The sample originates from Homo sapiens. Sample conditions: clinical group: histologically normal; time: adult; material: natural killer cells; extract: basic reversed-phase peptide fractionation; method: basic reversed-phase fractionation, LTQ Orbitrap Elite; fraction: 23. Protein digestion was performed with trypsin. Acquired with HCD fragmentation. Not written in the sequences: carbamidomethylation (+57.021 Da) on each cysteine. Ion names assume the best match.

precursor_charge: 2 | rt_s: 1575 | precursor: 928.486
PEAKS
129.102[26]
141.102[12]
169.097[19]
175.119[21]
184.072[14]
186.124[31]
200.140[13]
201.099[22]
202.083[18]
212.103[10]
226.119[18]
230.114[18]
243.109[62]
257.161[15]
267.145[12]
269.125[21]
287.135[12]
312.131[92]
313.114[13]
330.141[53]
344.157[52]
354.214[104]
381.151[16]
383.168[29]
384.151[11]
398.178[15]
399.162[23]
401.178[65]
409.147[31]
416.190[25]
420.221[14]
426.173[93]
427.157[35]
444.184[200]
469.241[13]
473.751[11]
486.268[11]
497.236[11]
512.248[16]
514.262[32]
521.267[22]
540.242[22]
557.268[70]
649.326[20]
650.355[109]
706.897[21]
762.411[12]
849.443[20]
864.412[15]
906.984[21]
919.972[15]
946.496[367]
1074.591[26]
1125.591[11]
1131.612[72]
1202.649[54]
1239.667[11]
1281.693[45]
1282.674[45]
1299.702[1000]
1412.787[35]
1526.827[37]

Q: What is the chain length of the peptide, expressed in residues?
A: Number of residues: 18.

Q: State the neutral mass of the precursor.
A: Mass (neutral) 1854.957 Da, computed as (m/z − 1.00728) × 2.

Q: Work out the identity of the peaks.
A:
175.119	y1
420.221	y4
521.267	y5
649.326	y6
762.411	y7
849.443	y8
946.496	y9
473.751	y9++
1074.591	y10
1131.612	y11
1202.649	y12
1299.702	y13
650.355	y13++
1412.787	y14
706.897	y14++
1526.827	y15
202.083	b2
330.141	b3
444.184	b4
557.268	b5
1281.693	y13-H2O
1282.674	y13-NH3
184.072	b2-H2O
312.131	b3-H2O
313.114	b3-NH3
426.173	b4-H2O
427.157	b4-NH3
540.242	b5-NH3
416.190	a4
919.972	precursor-NH3++
141.102	int PA-CO
169.097	int PA
186.124	int GK
212.103	int TQ-H2O
226.119	int PAG
230.114	int TQ
243.109	int QN
257.161	int AGK
344.157	int TQN
354.214	int PAGK

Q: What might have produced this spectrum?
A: (+43.01)-GTQNIPAGKPSLQTSSAR - 0.99

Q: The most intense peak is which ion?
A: That peak, m/z 1299.702, is y13: the last 13 residues (PAGKPSLQTSSAR), charge 1+.

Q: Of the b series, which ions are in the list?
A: b2, b3, b4 and b5.

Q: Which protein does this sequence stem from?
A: Transcriptional repressor p66-alpha (GATAD2A, Q86YP4), residues 196 to 213.